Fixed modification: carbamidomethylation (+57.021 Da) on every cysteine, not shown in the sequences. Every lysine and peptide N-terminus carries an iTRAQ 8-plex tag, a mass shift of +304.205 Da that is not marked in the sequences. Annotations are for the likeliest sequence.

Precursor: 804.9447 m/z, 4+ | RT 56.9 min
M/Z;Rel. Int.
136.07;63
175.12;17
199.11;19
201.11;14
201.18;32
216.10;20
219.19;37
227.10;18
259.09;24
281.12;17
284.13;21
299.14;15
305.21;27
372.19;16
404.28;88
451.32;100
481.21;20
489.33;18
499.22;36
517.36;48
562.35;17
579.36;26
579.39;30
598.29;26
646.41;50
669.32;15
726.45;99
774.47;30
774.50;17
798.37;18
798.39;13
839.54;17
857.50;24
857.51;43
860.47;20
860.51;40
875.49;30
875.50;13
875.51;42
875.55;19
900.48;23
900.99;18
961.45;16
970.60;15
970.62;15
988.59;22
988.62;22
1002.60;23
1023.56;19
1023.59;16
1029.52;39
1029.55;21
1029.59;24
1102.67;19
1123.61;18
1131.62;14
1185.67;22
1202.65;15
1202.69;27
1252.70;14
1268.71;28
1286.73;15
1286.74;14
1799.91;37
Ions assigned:
451.32  y1
579.39  y2
726.45  y3
839.54  y4
1002.60  y5
1131.62  y6
1202.69  y7
1799.91  y13
900.48  y13++
404.28  b1
517.36  b2
646.41  b3
774.47  b4
875.51  b5
988.59  b6
562.35  y2-NH3
857.50  b5-H2O
970.60  b6-H2O
1185.67  b8-H2O
1286.73  b9-H2O
199.11  int PE-CO
227.10  int PE
284.13  int PEG
372.19  int GSQV
598.29  int PEGSQV
136.07  immonium Y
305.21  whole tag
Rank 1: VIEQTLNTTIPEGSQVAEYLFQK
ID confidence: 99%
Close rivals: none in contention
Modifications: only the fixed ones
Calculated mass: 3215.7539 Da
Error: -1.3 ppm
Bonds covered: 14 of 22

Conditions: Origin (species): Arachis hypogaea. The sample: run type: fraction series; material: shell; extract: high-pH reversed-phase peptide fraction; itraq channels: mixed treatment conditions. The peptides result from digestion with trypsin. Mass spectrometer: TripleTOF 5600.